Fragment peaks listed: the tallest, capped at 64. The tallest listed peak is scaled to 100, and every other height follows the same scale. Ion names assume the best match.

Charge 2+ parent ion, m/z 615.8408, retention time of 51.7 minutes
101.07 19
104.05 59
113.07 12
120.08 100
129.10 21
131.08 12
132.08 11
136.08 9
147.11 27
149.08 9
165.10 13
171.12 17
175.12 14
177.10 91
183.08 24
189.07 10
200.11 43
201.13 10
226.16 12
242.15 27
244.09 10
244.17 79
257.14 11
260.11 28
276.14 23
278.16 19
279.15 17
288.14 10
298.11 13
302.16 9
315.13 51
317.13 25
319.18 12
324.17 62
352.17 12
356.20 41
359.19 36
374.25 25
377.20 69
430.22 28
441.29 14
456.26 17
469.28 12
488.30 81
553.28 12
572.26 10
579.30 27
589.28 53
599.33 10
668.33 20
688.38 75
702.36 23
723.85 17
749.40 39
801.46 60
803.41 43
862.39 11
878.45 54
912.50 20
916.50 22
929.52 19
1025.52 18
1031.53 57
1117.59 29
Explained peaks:
ion	m/z
immonium Q	101.07
immonium M	104.05
y1-H2O	129.10
y1	147.11
b2	171.12
y2	278.16
b3	302.16
internal GMQ	317.13
b4	430.22
y8-H2O++	456.26
y4	488.30
y5-H2O	599.33
y6	688.38
y7	801.46
y8-NH3	912.50
y8	929.52
y10	1117.59
Suggested sequence: IGMQIAEPLMK
How sure: 0.99
Modifications: none
Chemical formula: C54H95N13O15S2
Monoisotopic mass: 1229.6512 Da
Error: +12.9 ppm
Share of listed intensity explained: 29%
Bond coverage: 8 of 10
Measured neutral mass: 1229.667 Da

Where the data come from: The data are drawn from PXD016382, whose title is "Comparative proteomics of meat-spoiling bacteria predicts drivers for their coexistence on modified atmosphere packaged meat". Sample details: material: bacterial cells; medium: meat simulation medium; time: exponential growth phase. Digested with trypsin. Note that the data were acquired on Q Exactive HF-X with HCD fragmentation.